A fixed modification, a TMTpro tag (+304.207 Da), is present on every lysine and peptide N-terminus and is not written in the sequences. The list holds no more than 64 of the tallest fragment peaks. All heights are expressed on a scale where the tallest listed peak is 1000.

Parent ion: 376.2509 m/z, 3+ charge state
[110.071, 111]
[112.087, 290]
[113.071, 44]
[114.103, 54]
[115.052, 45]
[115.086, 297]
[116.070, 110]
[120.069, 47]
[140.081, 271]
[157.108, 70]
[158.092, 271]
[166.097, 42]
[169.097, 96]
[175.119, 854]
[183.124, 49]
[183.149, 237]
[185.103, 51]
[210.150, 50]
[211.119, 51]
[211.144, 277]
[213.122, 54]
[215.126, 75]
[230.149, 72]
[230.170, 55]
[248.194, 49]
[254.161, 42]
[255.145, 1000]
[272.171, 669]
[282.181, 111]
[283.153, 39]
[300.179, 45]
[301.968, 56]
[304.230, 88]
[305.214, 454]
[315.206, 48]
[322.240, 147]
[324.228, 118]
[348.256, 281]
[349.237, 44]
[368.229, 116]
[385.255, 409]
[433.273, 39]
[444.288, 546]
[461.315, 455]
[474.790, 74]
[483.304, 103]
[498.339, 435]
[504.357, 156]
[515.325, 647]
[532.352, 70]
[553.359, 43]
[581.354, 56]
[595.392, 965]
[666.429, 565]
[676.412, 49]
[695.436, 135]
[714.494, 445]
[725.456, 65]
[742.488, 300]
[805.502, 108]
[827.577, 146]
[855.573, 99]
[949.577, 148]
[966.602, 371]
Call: RAPLLPR
P(correct): 0.50
Alternative assignments: RAPILPR (confidence 0.50)
Assignments (first sequence):
- immonium R-NH3, 112.087
- y1-H2O, 157.108
- y1-NH3, 158.092
- AP internal, 169.097
- y1, 175.119
- PL-CO internal, 183.149
- PL internal, 211.144
- y2-H2O, 254.161
- y2-NH3, 255.145
- y2, 272.171
- APL internal, 282.181
- intact tag, 305.214
- b3++, 315.206
- PLL internal, 324.228
- y3-NH3, 368.229
- y3, 385.255
- b1, 461.315
- y4, 498.339
- a2, 504.357
- b2-NH3, 515.325
- b2, 532.352
- y5, 595.392
- y6, 666.429
- a4, 714.494
- b4-NH3, 725.456
- b4, 742.488
- a5, 827.577
- b5, 855.573

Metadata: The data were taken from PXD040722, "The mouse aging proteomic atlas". The specimen is from Mus musculus. Digest: trypsin. Instrument | Orbitrap Fusion Lumos.